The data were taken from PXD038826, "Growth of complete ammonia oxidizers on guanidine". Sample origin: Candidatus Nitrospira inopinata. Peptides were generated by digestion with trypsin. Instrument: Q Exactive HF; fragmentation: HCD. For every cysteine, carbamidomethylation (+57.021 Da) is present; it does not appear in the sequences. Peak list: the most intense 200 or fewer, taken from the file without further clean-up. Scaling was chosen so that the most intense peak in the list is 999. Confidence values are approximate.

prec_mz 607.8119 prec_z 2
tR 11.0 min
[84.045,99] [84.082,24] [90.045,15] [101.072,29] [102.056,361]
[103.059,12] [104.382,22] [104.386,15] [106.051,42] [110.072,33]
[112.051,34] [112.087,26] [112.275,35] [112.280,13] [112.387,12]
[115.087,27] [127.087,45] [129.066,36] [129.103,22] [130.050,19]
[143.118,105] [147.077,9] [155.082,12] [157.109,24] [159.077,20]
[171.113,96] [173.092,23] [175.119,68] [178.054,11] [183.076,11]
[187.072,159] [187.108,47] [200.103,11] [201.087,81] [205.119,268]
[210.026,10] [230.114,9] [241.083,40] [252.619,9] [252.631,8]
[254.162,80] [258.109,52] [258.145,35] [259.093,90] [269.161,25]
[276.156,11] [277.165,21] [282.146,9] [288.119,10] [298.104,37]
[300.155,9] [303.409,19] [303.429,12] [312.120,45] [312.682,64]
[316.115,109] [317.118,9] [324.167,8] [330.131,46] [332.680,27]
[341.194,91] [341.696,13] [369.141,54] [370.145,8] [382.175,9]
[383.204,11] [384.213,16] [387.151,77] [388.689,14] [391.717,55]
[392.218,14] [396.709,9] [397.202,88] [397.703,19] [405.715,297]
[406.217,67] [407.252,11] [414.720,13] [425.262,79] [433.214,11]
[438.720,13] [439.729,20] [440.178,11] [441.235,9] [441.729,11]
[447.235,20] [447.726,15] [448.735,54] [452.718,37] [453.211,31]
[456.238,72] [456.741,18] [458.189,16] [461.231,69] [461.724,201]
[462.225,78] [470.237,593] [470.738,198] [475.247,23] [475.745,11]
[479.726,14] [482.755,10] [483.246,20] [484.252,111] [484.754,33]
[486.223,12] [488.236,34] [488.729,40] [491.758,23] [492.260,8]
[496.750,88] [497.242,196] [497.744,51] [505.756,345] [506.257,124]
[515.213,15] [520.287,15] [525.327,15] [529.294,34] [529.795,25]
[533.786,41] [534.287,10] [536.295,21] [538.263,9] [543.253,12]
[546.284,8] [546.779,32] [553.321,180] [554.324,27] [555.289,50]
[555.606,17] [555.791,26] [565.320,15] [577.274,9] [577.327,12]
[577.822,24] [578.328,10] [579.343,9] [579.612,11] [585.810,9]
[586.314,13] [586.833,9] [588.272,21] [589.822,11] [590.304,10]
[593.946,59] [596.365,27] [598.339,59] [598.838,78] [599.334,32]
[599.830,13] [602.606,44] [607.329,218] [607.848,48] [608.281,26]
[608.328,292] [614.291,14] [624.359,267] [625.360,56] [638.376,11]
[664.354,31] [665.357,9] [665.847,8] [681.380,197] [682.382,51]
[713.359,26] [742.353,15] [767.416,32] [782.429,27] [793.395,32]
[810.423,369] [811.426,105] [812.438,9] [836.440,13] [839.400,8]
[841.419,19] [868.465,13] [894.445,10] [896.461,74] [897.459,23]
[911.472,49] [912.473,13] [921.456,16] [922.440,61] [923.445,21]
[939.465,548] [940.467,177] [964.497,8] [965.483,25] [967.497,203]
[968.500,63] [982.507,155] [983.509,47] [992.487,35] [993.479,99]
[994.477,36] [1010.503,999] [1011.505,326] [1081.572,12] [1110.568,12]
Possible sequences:
1) RPK(carb)QAGEEAVS: 85%
Theoretical neutral mass: 1213.6051 Da | Precursor error: +3.4 ppm | Intensity explained: 73% | Cleavages seen: 9 of 10 | Protein: Enoyl-CoA hydratase-isomerase (paaF, A0A0S4KRS3) | Residues whose order the peaks leave open: R1-P2
Peak identities:
imm E-H2O	84.045
imm Q	101.072
imm E	102.056
imm E isotope	103.059
y1	106.051
imm R-NH3	112.087
AG internal	129.066
AV-CO internal	143.118
GE-CO internal	159.077
AV internal	171.113
EA-CO internal	173.092
EA-H2O internal	183.076
GE internal	187.072
y2-H2O	187.108
QA internal	200.103
EA internal	201.087
y2	205.119
EE-H2O internal	241.083
b2	254.162
AGE internal	258.109
y3-H2O	258.145
EE internal	259.093
PK(carb) internal	269.161
y3	276.156
EAV-H2O internal	282.146
GEE-H2O internal	298.104
EAV internal	300.155
EEA-H2O internal	312.120
b5++	312.682
GEE internal	316.115
GEE internal isotope	317.118
EEA internal	330.131
b6-NH3++	332.680
b6++	341.194
b6++ isotope	341.696
AGEE internal	387.151
b7-H2O++	396.709
b7-NH3++	397.202
b7-NH3++ isotope	397.703
b7++	405.715
b7++ isotope	406.217
b3-H2O	407.252
b3	425.262
b8-H2O++	461.231
b8-NH3++	461.724
b8-NH3++ isotope	462.225
b8++	470.237
b8++ isotope	470.738
b9-H2O++	496.750
b9-NH3++	497.242
b9-NH3++ isotope	497.744
b9++	505.756
b9++ isotope	506.257
a4	525.327
b4-NH3	536.295
b10-H2O++	546.284
b10-NH3++	546.779
b4	553.321
b4 isotope	554.324
b10++	555.289
b10++ isotope	555.791
a5	596.365
b5	624.359
b5 isotope	625.360
b6-NH3	664.354
b6-NH3 isotope	665.357
b6	681.380
b6 isotope	682.382
a7	782.429
b7-NH3	793.395
b7	810.423
b7 isotope	811.426
a8	911.472
a8 isotope	912.473
b8-H2O	921.456
b8-NH3	922.440
b8-NH3 isotope	923.445
b8	939.465
b8 isotope	940.467
a9	982.507
a9 isotope	983.509
b9-H2O	992.487
b9-NH3	993.479
b9-NH3 isotope	994.477
b9	1010.503
b9 isotope	1011.505